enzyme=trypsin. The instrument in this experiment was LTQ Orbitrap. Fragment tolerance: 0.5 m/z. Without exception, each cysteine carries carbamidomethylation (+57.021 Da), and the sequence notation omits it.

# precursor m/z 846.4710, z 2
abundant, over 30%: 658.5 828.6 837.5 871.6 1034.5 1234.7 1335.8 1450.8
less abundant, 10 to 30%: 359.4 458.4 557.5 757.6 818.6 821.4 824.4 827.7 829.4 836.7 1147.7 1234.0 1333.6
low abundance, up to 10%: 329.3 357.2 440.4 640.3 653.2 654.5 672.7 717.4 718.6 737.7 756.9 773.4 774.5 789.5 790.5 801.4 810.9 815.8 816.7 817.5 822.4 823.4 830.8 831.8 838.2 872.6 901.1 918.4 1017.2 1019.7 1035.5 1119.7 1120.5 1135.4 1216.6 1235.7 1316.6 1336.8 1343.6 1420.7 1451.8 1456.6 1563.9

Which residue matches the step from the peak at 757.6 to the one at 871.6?
The two peaks differ by 114.0; this matches asparagine (N), residue mass 114.0.

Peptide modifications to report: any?
Modifications to report: none.

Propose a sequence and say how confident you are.
KLDTSLYNVTVVSPR - 99%

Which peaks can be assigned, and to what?
359.4: y3 +SPR; 557.5: y5 +VV; 757.6: y7 +VT; 871.6: y8 +N; 1034.5: y9 +Y; 1147.7: y10 +L; 1234.7: y11 +S; 1335.8: y12 +T; 1450.8: y13 +D; 1563.9: y14 +L; 357.2: b3 +KLD; 821.4: b7; 1333.6: b12; 1420.7: b13 +S; 918.4: b8-NH3; 329.3: a3; 458.4: y4 or b4; 658.5: y6 or b6; 837.5: parent-H2O++; 822.4: b7 iso1; 872.6: y8 iso1; 1035.5: y9 iso1; 1235.7: y11 iso1; 1336.8: y12 iso1; 1451.8: y13 iso1